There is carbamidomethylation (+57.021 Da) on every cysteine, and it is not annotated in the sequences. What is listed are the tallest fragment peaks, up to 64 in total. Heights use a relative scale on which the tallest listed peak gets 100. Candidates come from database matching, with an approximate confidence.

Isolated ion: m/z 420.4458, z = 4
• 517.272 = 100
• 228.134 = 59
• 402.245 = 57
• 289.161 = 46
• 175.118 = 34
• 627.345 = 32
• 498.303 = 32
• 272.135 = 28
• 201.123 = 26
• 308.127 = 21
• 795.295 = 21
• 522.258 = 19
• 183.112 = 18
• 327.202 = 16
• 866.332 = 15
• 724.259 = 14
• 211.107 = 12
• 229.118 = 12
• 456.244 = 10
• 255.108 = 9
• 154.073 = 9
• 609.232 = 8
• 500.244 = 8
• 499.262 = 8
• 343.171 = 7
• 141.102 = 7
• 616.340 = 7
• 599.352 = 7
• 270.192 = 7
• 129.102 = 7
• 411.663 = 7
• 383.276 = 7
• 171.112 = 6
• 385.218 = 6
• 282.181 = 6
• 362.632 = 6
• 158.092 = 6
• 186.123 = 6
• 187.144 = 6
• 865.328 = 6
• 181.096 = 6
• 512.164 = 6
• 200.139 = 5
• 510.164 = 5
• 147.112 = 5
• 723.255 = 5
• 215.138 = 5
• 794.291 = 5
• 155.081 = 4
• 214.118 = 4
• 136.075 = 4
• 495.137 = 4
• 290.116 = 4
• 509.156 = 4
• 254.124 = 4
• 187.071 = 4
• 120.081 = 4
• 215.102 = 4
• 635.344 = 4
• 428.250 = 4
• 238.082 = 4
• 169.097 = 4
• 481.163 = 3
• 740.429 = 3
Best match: LNVEVDAAPTVDLNR and an iron(III) ion in place of three protons (+52.911 Da), position not fixed by the fragments
Reliability: 90%
Could also be: none
Neutral mass: 1677.754 Da
Ion assignments:
y1	175.118
y2	289.161
y3	402.245
y4	517.272
y5	616.340
b2	228.134
b3	327.202
b4	456.244
b6	723.255
b7	794.291
b8	865.328
y1-NH3	158.092
y2-NH3	272.135
y3-NH3	385.218
y4-H2O	499.262
y4-NH3	500.244
b2-NH3	211.107
a2	200.139
a4	428.250
internal AP-CO	141.102
internal AP	169.097
internal TV-H2O	183.112
internal NV-CO	186.123
internal TV	201.123
internal NV	214.118
internal VD	215.102
internal VE	229.118

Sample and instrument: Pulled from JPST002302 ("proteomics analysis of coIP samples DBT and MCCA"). Sample species: Mus musculus. The proteins had been digested by trypsin. Acquisition details: instrument Q Exactive, fragmentation HCD.